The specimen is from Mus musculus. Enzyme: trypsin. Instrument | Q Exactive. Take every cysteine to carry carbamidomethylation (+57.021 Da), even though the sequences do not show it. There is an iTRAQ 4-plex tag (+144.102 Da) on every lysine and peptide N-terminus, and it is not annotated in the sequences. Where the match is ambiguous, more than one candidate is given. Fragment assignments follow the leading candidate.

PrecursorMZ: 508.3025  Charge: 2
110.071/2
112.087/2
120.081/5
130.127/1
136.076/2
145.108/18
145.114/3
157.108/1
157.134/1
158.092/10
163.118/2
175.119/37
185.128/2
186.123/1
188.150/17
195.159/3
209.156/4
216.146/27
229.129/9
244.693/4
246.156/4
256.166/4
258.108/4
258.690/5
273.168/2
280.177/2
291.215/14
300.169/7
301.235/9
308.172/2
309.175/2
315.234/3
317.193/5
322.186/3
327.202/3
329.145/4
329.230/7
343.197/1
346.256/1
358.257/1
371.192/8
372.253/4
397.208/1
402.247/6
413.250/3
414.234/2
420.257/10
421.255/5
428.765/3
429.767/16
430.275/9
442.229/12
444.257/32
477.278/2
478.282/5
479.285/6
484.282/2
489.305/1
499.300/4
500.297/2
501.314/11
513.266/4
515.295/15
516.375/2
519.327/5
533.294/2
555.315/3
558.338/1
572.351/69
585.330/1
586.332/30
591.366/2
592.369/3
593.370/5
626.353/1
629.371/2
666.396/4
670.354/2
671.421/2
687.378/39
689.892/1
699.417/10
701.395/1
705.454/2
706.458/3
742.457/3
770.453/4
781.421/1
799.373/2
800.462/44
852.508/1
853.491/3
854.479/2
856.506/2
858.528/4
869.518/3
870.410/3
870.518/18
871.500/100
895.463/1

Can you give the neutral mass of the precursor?
1014.590 Da, found by subtracting 1.00728 from the m/z and multiplying the difference by 2.

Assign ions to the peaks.
- 112.087: imm(R-NH3)
- 145.108: cleaved tag
- 157.108: y1-H2O
- 157.134: int. AL-CO
- 158.092: y1-NH3
- 175.119: y1
- 185.128: int. AL
- 188.150: a1
- 216.146: b1
- 229.129: y2-NH3
- 246.156: y2
- 256.166: int. AAL
- 258.108: int. DAA
- 300.169: y3-NH3
- 301.235: a2
- 317.193: y3
- 327.202: int. AALA
- 329.230: b2
- 371.192: int. IDAA
- 413.250: y4-NH3
- 430.275: y4
- 444.257: b3
- 499.300: precursor-H2O^2
- 501.314: y5
- 515.295: b4
- 558.338: a5
- 572.351: y6
- 586.332: b5
- 670.354: y7-NH3
- 671.421: a6
- 687.378: y7
- 699.417: b6
- 742.457: a7
- 770.453: b7
- 800.462: y8

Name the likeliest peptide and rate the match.
AIDAALAAR (near certain)